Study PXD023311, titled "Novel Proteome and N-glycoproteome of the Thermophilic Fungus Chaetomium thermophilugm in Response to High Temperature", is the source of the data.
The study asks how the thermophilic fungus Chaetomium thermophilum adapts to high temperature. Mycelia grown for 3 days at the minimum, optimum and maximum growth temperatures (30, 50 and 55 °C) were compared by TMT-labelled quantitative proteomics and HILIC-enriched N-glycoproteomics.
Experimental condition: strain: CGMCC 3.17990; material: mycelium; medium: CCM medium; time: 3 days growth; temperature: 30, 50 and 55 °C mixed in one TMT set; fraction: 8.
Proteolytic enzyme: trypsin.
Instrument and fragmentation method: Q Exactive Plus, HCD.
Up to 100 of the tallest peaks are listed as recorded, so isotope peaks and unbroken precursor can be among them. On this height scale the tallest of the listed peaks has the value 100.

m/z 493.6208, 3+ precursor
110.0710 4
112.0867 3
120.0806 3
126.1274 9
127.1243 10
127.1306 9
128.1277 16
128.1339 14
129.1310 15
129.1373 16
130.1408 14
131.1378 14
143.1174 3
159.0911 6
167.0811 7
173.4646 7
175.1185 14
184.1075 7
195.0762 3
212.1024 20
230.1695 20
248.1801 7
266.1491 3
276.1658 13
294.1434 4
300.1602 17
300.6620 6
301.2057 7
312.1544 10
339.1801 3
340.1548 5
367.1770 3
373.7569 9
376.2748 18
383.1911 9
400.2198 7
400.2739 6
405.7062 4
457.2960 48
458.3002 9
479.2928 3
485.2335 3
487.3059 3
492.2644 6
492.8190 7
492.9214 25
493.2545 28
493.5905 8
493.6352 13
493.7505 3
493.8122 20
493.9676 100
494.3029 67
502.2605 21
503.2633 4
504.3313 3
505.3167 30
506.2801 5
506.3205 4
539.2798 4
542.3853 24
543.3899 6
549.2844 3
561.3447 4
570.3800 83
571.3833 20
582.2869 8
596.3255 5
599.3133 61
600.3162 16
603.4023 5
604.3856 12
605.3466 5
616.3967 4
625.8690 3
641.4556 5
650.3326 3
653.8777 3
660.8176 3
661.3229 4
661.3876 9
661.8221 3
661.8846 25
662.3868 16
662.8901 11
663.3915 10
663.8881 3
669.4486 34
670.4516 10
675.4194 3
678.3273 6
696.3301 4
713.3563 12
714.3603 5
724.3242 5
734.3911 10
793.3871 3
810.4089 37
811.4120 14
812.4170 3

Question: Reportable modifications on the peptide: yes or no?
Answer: Reportable modification: yes; a TMT 6/10/11-plex tag on the N-terminus.

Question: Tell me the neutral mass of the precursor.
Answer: 1477.841 Da, the result of (m/z minus 1.00728) times 3.

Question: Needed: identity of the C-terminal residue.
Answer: That is arginine (R).

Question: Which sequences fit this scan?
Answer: (+229.16)-AVGIVPNPPETR
Est. probability: 0.99
Other contenders: none

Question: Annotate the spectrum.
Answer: b4+ 570.3800, y5+ 599.3133, b3+ 457.2960, y7+ 810.4089, b5+ 669.4486, a4+ 542.3853, y4+ 502.2605, intact tag 230.1695, b4+ iso1 571.3833, internal-PN 212.1024, y5++ 300.1602, y5+ iso1 600.3162, reporter ion 129.1373, reporter ion 128.1277, reporter ion 129.1310, y7+ iso1 811.4120, reporter ion 131.1378, y1+ 175.1185, reporter ion 130.1408, reporter ion 128.1339, y2+ 276.1658, y6+ 713.3563, reporter ion 127.1243, b5+ iso1 670.4516, reporter ion 127.1306, b3+ iso1 458.3002, reporter ion 126.1274, y5-NH3+ 582.2869, internal-PN-CO 184.1075, b1+ 301.2057, a4+ iso1 543.3899, b2+ 400.2739, y5++ iso1 300.6620, a5+ 641.4556, y6+ iso1 714.3603, y4+ iso1 503.2633, y6-NH3+ 696.3301, y7++ 405.7062, y7-NH3+ 793.3871, Imm-R-NH3 112.0867, y4-NH3+ 485.2335, y7+ iso2 812.4170